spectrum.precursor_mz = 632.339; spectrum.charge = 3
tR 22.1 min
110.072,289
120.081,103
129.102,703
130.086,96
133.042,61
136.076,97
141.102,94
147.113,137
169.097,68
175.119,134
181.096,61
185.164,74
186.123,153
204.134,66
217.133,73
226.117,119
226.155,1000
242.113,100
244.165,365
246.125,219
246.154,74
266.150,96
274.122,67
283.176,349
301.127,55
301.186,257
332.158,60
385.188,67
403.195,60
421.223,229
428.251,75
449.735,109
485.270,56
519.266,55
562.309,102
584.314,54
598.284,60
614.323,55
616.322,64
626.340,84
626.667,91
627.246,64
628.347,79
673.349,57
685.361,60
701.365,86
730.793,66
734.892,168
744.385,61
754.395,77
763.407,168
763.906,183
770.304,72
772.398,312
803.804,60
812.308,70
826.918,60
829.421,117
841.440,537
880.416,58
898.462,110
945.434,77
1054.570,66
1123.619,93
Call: SGPKPFSAPK(cam)PQTSPSPK - likely, 65%
Precursor neutral mass: 1893.995 Da
Marked peaks: {"147.113": "y1+", "244.165": "y2+", "428.251": "y4+", "616.322": "y6+", "744.385": "y7+", "841.440": "y8+", "421.223": "y8++", "1123.619": "y10+", "562.309": "y10++", "763.407": "y14++", "242.113": "b3+", "614.323": "b6+", "701.365": "b7+", "772.398": "b8+", "1054.570": "b10+", "129.102": "y1-H2O+", "130.086": "y1-NH3+", "226.155": "y2-H2O+", "754.395": "b8-H2O+", "519.266": "b10-NH3++", "626.340": "prec-H2O+++", "626.667": "prec-NH3+++", "283.176": "int. GPK", "332.158": "int. PFS", "403.195": "int. PFSA", "598.284": "int. PQTSPS", "628.347": "int. PKPFSA", "120.081": "Imm-F", "763.906": "y14++ iso1"}

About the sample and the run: The sample comes from Homo sapiens. Sample conditions: strain: LN308 glioblastoma cell line; material: conditioned medium (secretome); medium: serum-free DMEM; extract: ethanol-precipitated proteins, tryptic digest. Proteolysis was carried out with trypsin. For these measurements the instrument was Q Exactive and fragmentation was done by HCD.